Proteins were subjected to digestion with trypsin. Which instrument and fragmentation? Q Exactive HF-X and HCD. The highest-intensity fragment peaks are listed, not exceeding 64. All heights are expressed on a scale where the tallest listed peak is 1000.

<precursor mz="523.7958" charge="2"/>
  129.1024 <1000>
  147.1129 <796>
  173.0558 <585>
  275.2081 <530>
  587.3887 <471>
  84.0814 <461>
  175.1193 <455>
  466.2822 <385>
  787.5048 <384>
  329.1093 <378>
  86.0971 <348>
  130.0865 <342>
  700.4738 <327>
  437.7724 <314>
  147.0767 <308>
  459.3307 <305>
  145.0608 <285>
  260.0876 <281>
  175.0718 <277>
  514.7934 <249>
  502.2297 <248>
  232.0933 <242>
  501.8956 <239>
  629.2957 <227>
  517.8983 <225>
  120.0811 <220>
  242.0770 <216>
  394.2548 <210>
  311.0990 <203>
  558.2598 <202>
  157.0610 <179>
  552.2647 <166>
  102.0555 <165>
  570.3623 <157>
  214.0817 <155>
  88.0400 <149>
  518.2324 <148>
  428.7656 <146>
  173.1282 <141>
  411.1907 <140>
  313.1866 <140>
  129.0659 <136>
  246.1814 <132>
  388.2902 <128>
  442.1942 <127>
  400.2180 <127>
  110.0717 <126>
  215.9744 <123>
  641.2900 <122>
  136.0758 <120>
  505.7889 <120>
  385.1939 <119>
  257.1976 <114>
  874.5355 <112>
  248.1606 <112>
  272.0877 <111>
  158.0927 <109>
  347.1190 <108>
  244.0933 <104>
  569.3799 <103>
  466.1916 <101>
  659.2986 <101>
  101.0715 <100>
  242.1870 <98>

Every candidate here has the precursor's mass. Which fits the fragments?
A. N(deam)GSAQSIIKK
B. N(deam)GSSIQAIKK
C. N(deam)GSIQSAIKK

B = N(deam)GSSIQAIKK. Matched ions (b and y): 11 for A, 15 for B and 12 for C.

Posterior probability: 99%
Labelled peaks: [(84.0814, "K-17 immonium"), (86.0971, "L/I immonium"), (88.0400, "a1"), (101.0715, "Q immonium"), (129.1024, "y1-18"), (130.0865, "y1-17"), (145.0608, "a2"), (147.0767, "internal SS-28"), (147.1129, "y1"), (157.0610, "internal SS-18"), (173.0558, "b2"), (175.0718, "internal SS"), (232.0933, "a3"), (242.0770, "b3-18"), (242.1870, "internal IK"), (257.1976, "y2-18"), (260.0876, "b3"), (275.2081, "y2"), (313.1866, "internal IQA"), (329.1093, "b4-18"), (347.1190, "b4"), (388.2902, "y3"), (394.2548, "y7(2+)"), (400.2180, "internal SIQA"), (428.7656, "y8-18(2+)"), (437.7724, "y8(2+)"), (442.1942, "b5-18"), (459.3307, "y4"), (466.2822, "y9(2+)"), (514.7934, "p-18(2+)"), (570.3623, "y5-17"), (587.3887, "y5"), (641.2900, "b7-18"), (659.2986, "b7"), (700.4738, "y6"), (787.5048, "y7"), (874.5355, "y8")]